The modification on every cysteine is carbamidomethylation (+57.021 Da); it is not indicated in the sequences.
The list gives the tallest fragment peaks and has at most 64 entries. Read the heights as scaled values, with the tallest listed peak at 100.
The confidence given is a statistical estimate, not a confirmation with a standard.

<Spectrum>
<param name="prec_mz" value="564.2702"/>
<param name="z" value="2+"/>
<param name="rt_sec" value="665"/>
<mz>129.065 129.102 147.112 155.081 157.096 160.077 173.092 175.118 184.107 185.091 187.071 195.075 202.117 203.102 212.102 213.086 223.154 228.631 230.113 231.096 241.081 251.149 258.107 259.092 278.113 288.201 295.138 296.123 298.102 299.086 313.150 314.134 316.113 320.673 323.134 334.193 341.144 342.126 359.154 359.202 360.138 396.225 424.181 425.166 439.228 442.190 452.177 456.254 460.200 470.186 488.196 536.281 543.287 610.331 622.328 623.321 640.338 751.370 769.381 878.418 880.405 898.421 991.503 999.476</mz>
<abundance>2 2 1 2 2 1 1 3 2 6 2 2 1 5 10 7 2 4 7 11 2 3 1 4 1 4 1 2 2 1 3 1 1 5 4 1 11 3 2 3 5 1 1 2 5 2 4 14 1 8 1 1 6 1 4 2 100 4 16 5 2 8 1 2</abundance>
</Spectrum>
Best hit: GATEEPSPPSR (99%)
Share of listed intensity explained: 82%
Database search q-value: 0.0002
Source protein: Pappalysin-1 (PAPPA, Q13219)
Position in protein: 85-95
Organism: Homo sapiens
Order not fixed by the main ion series: G1-A2, P9-S10
Peak labels: 129.065 -> b2, 155.081 -> int AT-H2O, 157.096 -> int PS-CO, 173.092 -> int AT, 175.118 -> y1, 185.091 -> int PS, 202.117 -> a3, 203.102 -> int TE-CO, 212.102 -> b3-H2O, 213.086 -> int TE-H2O, 230.113 -> b3, 231.096 -> int TE, 241.081 -> int EE-H2O, 259.092 -> int EE, 296.123 -> int EPS-H2O, 314.134 -> int EPS, 320.673 -> y6^2, 341.144 -> b4-H2O, 342.126 -> int TEE-H2O, 359.154 -> b4, 359.202 -> y3, 360.138 -> int TEE, 439.228 -> y4-NH3, 456.254 -> y4, 460.200 -> a5, 470.186 -> b5-H2O, 488.196 -> b5, 543.287 -> y5, 622.328 -> y6-H2O, 640.338 -> y6, 751.370 -> y7-H2O, 769.381 -> y7, 880.405 -> y8-H2O, 898.421 -> y8, 999.476 -> y9

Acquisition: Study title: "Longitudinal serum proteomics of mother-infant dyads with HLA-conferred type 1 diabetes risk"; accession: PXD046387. Material from Homo sapiens was analysed. Experimental condition: material: serum; clinical group: HLA-conferred type 1 diabetes risk; time: time of delivery. The peptides result from digestion with trypsin. Setup: Q Exactive HF, HCD.